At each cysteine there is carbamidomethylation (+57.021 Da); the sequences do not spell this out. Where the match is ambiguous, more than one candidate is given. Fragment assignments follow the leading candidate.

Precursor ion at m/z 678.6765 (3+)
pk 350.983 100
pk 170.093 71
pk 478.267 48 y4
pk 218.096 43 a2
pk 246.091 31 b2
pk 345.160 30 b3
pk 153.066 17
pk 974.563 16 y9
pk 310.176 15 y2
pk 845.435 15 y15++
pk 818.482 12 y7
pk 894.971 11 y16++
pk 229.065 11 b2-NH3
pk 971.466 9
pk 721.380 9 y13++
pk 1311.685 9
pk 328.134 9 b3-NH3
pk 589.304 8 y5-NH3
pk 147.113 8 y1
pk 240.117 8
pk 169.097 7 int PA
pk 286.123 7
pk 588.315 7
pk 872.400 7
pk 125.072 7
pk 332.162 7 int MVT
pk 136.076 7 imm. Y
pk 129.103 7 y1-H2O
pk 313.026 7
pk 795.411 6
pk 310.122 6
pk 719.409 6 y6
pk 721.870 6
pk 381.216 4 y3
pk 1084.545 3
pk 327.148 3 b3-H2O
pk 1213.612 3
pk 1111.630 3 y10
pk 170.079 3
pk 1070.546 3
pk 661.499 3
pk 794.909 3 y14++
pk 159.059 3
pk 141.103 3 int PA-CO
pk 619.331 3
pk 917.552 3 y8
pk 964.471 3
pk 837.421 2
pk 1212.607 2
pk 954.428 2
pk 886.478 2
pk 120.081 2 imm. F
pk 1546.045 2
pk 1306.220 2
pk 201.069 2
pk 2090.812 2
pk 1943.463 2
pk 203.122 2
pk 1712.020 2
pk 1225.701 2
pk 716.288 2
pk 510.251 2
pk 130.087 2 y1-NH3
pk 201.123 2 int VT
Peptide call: NMVTFSENHGVVIQPAYK 99%
Mass error: +1.8 ppm
Bonds covered: 13 of 17
Protein match: OX-2 membrane glycoprotein (CD200, P41217)
Protein positions: 74-91
Protein's organism: Homo sapiens
Precursor neutral mass: 2033.008 Da

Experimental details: The sample was sourced from Homo sapiens. These are HCD spectra.